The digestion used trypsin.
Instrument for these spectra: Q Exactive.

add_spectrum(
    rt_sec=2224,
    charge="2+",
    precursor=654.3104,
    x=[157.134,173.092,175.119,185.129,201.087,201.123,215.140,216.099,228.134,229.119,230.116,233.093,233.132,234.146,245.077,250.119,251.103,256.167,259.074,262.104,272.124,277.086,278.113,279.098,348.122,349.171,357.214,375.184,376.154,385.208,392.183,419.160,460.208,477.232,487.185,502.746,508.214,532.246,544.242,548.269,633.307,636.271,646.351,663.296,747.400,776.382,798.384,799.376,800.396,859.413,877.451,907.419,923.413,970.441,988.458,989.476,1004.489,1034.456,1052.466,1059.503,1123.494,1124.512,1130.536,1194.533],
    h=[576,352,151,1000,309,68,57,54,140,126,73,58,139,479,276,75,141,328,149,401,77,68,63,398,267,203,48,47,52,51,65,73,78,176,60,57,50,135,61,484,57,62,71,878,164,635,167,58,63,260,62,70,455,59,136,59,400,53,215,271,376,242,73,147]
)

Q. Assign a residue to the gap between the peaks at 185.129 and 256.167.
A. They sit 71.038 apart, and that matches alanine (A) (residue mass 71.037).

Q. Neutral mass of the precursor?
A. 1306.606 Da, the result of (m/z minus 1.00728) times 2.

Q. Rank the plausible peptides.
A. LAAEM[Oxidation]IDAQDSK
Probability correct: 0.99

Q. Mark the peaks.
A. 157.134 a(2); 173.092 internal AE-CO; 185.129 b(2); 201.087 internal AE; 201.123 internal ID-CO; 229.119 internal ID; 234.146 y(2); 256.167 b(3); 259.074 internal EM[Oxidation]-H2O; 272.124 internal AAE; 277.086 internal EM[Oxidation]; 348.122 internal AEM[Oxidation]; 349.171 y(3); 357.214 a(4); 376.154 internal M[Oxidation]ID; 385.208 b(4); 419.160 internal AAEM[Oxidation]; 460.208 y(4)-NH3; 477.232 y(4); 532.246 b(5); 548.269 y(5); 663.296 y(6); 776.382 y(7); 859.413 y(8)-CH4SO; 923.413 y(8); 988.458 y(9)-CH4SO; 1034.456 y(9)-H2O; 1052.466 y(9); 1059.503 y(10)-CH4SO; 1123.494 y(10); 1130.536 y(11)-CH4SO; 1194.533 y(11)

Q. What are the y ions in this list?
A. y2, y3, y4, y5, y6, y7, y8, y9, y10 and y11.

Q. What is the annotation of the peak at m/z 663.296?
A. You are looking at y(6) at m/z 663.296, which corresponds to the last 6 residues (DAQDSK), charge 1+.

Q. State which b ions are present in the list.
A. b2, b3, b4 and b5.